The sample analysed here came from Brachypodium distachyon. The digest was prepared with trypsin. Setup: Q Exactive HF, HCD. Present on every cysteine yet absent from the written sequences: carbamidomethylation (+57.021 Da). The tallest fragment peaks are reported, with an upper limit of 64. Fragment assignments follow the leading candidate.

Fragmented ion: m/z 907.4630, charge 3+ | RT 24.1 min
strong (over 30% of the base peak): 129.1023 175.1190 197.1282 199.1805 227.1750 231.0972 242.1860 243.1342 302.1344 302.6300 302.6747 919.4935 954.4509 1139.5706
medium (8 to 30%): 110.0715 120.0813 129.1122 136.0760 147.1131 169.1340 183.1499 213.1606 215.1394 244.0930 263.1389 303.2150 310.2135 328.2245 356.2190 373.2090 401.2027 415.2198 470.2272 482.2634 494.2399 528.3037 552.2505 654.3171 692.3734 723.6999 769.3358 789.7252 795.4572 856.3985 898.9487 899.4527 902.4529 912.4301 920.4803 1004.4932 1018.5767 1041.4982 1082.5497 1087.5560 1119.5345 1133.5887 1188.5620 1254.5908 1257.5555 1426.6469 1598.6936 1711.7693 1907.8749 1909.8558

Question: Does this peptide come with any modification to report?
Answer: Yes: deamidation on N16.

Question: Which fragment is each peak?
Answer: 136.0760 imm. Y, 175.1190 y1, 199.1805 a2, 227.1750 b2, 302.1344 internal-TEA, 303.2150 y2, 310.2135 b3-H2O, 328.2245 b3, 401.2027 internal-TEAV, 415.2198 internal-ITEA, 482.2634 internal-PVIGD, 528.3037 b5, 795.4572 b8-H2O, 856.3985 y16^2, 902.4529 y8-NH3, 919.4935 y8, 954.4509 y18^2, 1082.5497 y9, 1139.5706 y10, 1188.5620 y23-NH3^2, 1254.5908 y11, 1426.6469 y13, 1598.6936 y15, 1711.7693 y16, 1907.8749 y18

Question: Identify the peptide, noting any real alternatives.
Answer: {"LITEAVSVPVIGDGDN[Deamidated]GYGNSMNIKR": 0.99}

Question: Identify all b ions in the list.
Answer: b2, b3 and b5.